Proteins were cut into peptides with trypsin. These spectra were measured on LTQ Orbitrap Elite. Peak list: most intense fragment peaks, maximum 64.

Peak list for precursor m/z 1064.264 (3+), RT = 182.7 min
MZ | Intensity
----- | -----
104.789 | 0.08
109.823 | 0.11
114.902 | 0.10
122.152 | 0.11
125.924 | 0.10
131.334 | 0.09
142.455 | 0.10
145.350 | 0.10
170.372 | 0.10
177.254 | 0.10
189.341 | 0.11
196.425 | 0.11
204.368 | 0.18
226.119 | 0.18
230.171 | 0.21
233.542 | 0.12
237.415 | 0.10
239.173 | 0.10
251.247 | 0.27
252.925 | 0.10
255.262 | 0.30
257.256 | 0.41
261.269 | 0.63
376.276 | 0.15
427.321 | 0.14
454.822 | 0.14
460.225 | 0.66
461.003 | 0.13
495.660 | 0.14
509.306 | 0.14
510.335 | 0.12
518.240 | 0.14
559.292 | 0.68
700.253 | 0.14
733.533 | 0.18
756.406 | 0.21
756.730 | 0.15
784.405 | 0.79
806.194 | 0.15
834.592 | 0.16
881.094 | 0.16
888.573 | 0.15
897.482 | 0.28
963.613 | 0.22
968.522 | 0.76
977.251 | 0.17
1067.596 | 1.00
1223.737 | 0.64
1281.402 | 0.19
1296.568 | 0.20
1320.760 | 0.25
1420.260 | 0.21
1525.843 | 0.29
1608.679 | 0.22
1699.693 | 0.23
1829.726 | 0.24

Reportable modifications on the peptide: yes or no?
Yes (a TMT 6/10/11-plex tag on the N-terminus, a TMT 6/10/11-plex tag on K22 and a TMT 6/10/11-plex tag on K23).

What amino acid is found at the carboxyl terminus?
Lysine, symbol K.

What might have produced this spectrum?
(tmt)-DDVPQIAVIITDGVSTNPYETK(tmt)K(tmt) (99%)

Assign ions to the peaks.
int. PQ 226.12, cleaved tag 230.17, y(1) 376.28, b(2) 460.23, int. PQIAV 509.31, b(3) 559.29, y(2) 733.53, a(5) 756.41, b(5) 784.41, y(3) 834.59, b(6) 897.48, y(4) 963.61, b(7) 968.52, b(8) 1067.60, y(6) 1223.74, y(7)-NH3 1320.76, y(9) 1525.84

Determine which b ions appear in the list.
b2, b3, b5, b6, b7 and b8.

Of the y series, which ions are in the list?
y1, y2, y3, y4, y6 and y9.